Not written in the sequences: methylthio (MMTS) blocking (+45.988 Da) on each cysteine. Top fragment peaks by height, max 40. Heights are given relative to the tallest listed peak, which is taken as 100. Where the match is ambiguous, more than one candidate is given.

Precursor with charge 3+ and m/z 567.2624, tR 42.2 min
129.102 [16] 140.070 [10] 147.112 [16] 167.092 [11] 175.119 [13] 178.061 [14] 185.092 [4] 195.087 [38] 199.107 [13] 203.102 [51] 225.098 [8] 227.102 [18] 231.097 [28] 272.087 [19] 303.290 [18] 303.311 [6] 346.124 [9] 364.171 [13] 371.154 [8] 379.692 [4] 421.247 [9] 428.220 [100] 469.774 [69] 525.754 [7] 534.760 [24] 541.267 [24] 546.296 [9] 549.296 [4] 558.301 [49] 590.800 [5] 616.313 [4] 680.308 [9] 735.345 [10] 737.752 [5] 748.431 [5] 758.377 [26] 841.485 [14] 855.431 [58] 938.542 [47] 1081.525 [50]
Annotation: [(147.112, "y1 +K"), (546.296, "y4 +NER"), (758.377, "y6 +PD"), (379.692, "y6^2"), (855.431, "y7 +P"), (428.220, "y7^2"), (1081.525, "y9 +PE"), (541.267, "y9^2"), (590.800, "y10^2 +V"), (735.345, "y13^2 +DSS"), (231.097, "b2 +TE"), (346.124, "b3 +D"), (129.102, "y1-18"), (203.102, "a2"), (199.107, "internal PE-28"), (227.102, "internal PE")]
Match: TEDSSVPEPPDNERK
Posterior probability: 0.99
Other candidates: none
Modifications: none | Elemental formula: C69H110N20O30 | Monoisotopic mass: 1698.7697 Da | Explained intensity: 52% | Bonds covered: 8 of 14 | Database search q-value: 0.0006 | From protein: SWI/SNF-related matrix-associated actin-dependent regulator of chromatin subfamily A containing DEAD/H box 1 (Smarcad1, Q04692) | Residues: 63-77 | Organism: Mus musculus | Precursor neutral mass: 1698.765 Da | Residues whose order the peaks leave open: T1-E2, P7-E8, P10-D11, N12-R14

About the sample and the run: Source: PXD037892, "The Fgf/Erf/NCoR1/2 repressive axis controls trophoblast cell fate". Material from Mus musculus was analysed. Recorded for this sample: strain: TSGFP trophoblast stem cell line; material: trophoblast stem cells; genotype: Tbl1x-3xFlag overexpression; treatment: PD0325901; dose: 3 µM; extract: anti-FLAG co-immunoprecipitation of nuclear extract, on-bead digest; method: Q Exactive HF. The proteins had been digested by trypsin. Fragmentation mode: HCD.